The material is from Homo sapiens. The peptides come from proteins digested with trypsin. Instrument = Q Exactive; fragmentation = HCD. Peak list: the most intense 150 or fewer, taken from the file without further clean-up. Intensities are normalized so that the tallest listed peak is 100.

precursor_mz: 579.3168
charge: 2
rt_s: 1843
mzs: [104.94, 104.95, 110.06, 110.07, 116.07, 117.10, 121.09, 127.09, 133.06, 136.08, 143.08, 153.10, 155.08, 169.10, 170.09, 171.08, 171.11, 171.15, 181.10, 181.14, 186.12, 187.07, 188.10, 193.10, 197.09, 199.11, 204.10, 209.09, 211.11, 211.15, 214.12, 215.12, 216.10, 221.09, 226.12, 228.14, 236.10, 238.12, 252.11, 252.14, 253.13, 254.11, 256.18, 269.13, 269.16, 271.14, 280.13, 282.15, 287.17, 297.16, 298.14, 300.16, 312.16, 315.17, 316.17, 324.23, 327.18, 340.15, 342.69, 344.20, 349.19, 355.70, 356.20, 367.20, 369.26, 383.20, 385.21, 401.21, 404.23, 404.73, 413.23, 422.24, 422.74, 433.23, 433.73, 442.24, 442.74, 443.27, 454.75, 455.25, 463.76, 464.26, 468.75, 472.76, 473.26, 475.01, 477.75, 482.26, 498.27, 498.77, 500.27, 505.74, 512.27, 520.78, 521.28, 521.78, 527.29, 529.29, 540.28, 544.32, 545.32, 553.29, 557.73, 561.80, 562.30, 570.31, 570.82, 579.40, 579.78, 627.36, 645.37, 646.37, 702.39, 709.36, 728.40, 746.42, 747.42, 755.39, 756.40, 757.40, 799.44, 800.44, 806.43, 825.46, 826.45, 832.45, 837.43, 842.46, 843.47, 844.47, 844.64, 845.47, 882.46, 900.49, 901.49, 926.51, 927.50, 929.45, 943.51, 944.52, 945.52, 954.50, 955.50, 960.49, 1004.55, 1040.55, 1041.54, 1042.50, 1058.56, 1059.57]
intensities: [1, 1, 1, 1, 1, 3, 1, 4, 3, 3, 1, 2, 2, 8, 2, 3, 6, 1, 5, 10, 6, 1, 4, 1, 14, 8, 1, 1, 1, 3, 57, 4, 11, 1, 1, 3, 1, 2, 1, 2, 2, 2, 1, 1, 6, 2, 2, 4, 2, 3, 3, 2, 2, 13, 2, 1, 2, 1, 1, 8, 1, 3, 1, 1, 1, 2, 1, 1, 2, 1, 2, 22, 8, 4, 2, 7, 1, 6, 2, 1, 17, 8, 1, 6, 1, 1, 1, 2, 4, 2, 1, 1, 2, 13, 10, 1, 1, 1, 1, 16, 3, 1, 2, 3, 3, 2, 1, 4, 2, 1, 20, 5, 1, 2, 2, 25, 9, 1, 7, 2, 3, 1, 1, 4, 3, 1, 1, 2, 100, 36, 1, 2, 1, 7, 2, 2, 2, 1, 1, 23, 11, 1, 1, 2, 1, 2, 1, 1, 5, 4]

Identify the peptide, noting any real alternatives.
VNTPTTTVYR[Label:13C(6)]
Probability correct: 99%

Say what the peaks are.
imm(Y)	136.08
internal TP-CO	171.11
internal TP-H2O	181.10
y1	181.14
a2	186.12
internal NT-CO	188.10
b2-NH3	197.09
internal TP	199.11
b2	214.12
b2 isotope	215.12
internal NT	216.10
internal TPT-H2O	282.15
a3	287.17
b3-H2O	297.16
b3-NH3	298.14
internal TPT	300.16
b3	315.17
b3 isotope	316.17
y2-NH3	327.18
y2	344.20
internal TPTT	401.21
y7-H2O++	413.23
y7++	422.24
y7++ isotope	422.74
y3	443.27
y8-H2O++	463.76
y8-H2O++ isotope	464.26
y8++	472.76
y8++ isotope	473.26
internal PTTTV	500.27
y9-H2O++	520.78
y9-H2O++ isotope	521.28
y9-H2O++ 2nd isotope	521.78
y4-NH3	527.29
y4	544.32
y4 isotope	545.32
parent-H2O++	570.31
y5-H2O	627.36
y5	645.37
y5 isotope	646.37
y6-H2O	728.40
y6	746.42
y6 isotope	747.42
y7-H2O	825.46
y7	843.47
y7 isotope	844.47
y7 2nd isotope	845.47
y8-H2O	926.51
y8-NH3	927.50
y8	944.52
y8 isotope	945.52
y9-H2O	1040.55
y9-H2O isotope	1041.54
y9	1058.56
y9 isotope	1059.57

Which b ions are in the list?
b2 and b3.

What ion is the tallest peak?
Assignment for m/z 843.47: y7, i.e. the last 7 residues (PTTTVYR), charge 1+.

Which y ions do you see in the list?
y1, y2, y3, y4, y5, y6, y7, y8 and y9.

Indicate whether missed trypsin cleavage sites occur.
Count: 0.